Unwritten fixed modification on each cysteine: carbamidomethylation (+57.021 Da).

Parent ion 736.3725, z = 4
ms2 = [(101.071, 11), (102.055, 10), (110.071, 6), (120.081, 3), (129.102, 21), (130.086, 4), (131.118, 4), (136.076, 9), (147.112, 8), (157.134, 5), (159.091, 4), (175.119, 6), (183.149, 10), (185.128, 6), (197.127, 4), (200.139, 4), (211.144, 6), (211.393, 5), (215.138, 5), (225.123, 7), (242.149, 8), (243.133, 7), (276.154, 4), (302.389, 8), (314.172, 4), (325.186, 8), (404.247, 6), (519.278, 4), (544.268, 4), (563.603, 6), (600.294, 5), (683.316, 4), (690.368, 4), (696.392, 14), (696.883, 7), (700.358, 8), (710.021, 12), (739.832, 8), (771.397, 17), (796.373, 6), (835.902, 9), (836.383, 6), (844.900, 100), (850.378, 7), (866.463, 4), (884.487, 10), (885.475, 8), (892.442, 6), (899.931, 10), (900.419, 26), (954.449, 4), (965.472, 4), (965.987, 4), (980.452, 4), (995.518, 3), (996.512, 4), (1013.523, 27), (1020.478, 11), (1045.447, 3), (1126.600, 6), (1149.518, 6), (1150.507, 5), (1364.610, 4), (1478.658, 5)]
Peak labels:
101.07  imm(Q)
102.06  imm(E)
129.10  y1-H2O
130.09  y1-NH3
147.11  y1
157.13  internal-AL-CO
183.15  internal-PL-CO
185.13  internal-AL
200.14  b2
211.14  internal-PL
215.14  internal-LE-CO
225.12  internal-LE-H2O
242.15  internal-IQ
243.13  internal-LE
276.15  y2
314.17  internal-ALE
325.19  internal-PLN
404.25  y3
519.28  y4
544.27  b5
563.60  y15+++
700.36  b7
739.83  y13++
771.40  b8
796.37  y14++
835.90  y15-H2O++
836.38  y15-NH3++
844.90  y15++
850.38  y7
866.46  b9-H2O
884.49  b9
899.93  y16-H2O++
900.42  y16-NH3++
965.47  y17++
965.99  y17++ iso1
995.52  b10-H2O
996.51  b10-H2O iso1
1013.52  b10
1020.48  y9
1126.60  b11
1149.52  y10
1150.51  y10 iso1
1364.61  y12
1478.66  y13
Putative peptide: AKTQDGVALEIQPLNSQEGLDSEDKEK
ID confidence: near certain, 99%
Modifications: none
Formula: C123H204N34O49
Mass error: +3.1 ppm
Matched intensity: 78%
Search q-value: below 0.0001
Source protein: Plasma membrane calcium-transporting ATPase 4 (Atp2b4, Q6Q477)
Location: 314-340
Protein's organism: Mus musculus
Order taken from the database: A1-K2, T3-D5, G6-V7, S16-Q17, G19-L20, D21-E23

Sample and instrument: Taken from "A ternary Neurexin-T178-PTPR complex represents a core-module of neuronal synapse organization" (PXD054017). Organisms in this study: Mus musculus and Rattus norvegicus. Experimental condition: material: brain membrane fraction; treatment: none (input membranes); method: Q Exactive HF-X, HCD top25. Enzymatic digestion was performed using trypsin. Method used for fragmentation: HCD.